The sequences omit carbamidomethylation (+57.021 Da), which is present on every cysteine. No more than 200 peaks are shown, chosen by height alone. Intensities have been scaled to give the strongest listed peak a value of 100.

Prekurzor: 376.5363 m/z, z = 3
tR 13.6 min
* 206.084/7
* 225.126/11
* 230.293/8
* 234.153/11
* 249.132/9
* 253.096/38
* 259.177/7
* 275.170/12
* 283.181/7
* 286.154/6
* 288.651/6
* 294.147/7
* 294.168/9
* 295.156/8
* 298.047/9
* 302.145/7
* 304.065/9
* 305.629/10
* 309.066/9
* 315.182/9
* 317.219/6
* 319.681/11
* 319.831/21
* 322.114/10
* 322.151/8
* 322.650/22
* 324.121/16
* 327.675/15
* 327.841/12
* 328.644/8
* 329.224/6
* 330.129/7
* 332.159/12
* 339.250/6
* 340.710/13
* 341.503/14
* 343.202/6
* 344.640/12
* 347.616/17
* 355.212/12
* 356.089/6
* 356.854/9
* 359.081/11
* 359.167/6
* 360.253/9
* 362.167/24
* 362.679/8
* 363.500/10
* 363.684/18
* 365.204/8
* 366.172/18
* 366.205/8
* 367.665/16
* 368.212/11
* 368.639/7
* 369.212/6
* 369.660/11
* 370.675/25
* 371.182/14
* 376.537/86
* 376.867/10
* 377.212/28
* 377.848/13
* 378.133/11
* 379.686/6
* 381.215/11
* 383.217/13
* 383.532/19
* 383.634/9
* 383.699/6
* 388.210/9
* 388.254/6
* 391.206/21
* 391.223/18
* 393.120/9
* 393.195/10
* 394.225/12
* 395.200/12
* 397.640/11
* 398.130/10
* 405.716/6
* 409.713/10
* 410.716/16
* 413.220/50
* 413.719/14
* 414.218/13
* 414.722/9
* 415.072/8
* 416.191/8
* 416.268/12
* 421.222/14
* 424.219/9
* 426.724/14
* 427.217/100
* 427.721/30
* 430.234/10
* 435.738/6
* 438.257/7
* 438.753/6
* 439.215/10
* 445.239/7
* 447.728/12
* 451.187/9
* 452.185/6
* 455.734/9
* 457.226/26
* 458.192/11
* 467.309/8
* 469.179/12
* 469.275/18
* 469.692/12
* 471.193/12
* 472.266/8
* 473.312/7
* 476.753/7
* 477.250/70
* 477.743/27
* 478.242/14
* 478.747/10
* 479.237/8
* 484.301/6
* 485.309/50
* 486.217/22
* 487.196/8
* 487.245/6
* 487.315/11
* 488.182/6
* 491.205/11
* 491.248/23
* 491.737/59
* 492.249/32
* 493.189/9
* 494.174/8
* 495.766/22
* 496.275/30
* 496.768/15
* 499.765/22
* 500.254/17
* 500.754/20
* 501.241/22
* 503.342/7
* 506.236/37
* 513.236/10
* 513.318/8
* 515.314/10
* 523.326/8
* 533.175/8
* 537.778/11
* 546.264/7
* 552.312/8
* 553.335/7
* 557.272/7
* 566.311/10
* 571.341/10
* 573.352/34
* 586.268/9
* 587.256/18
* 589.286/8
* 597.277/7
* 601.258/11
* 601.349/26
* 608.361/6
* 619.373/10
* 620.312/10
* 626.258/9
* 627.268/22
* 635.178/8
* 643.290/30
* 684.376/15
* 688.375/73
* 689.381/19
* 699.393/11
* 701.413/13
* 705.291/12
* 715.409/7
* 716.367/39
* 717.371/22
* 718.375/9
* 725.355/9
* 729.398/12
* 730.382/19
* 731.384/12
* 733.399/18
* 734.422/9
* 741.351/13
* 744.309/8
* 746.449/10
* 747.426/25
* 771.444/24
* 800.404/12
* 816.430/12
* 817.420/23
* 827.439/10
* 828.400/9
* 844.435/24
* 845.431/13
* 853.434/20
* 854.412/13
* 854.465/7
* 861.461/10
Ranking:
1. HDSFRPLQK	95%
Bonds covered: 7 of 8
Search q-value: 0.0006
Annotated peaks: 275.170: y2 +QK, 388.254: y3 +L, 485.309: y4 +P, 438.257: y7^2+ +SFR, 495.766: y8^2+ +D, 253.096: b2 +HD, 487.196: b4 +SF, 643.290: b5 +R, 322.151: b5^2+, 370.675: b6^2+ +P, 853.434: b7 +L, 427.217: b7^2+, 491.248: b8^2+ +Q, 771.444: y6-NH3, 322.114: b3-H2O, 469.179: b4-H2O, 626.258: b5-NH3, 362.167: b6-NH3^2+, 376.537: precursor^3+, 427.721: b7^2+ iso1

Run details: The sample was obtained from Flavobacterium sp. F52. Conditions of this sample: material: whole cells; medium: minimal A medium with glucose. Proteins were proteolysed with trypsin. Tandem mass spectra were obtained on Orbitrap Fusion.